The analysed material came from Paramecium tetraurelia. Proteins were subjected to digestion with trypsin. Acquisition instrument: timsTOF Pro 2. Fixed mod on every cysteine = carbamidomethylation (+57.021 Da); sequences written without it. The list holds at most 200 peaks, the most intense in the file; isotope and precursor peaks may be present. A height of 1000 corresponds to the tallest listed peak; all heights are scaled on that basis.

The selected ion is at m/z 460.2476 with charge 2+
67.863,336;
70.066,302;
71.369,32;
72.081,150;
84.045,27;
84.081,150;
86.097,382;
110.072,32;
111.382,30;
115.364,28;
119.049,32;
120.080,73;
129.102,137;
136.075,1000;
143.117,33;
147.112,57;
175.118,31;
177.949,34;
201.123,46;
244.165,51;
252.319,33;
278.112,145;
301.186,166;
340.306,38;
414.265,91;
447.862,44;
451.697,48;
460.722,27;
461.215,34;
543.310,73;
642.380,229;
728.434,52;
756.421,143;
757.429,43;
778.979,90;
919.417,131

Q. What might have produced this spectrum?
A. YNVELGPK - firm, 99%

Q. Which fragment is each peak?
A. y1 (147.112), y2 (244.165), y3 (301.186), y4 (414.265), y5 (543.310), y6 (642.380), y7 (756.421), b2 (278.112), y1-H2O (129.102), P immonium (70.066), V immonium (72.081), E-H2O immonium (84.045), K-NH3 immonium (84.081), L/I immonium (86.097), Y immonium (136.075), y7 isotope (757.429)

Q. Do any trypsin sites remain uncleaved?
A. None.

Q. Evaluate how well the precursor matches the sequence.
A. Error in ppm: -0.5 (calculated m/z 460.2478).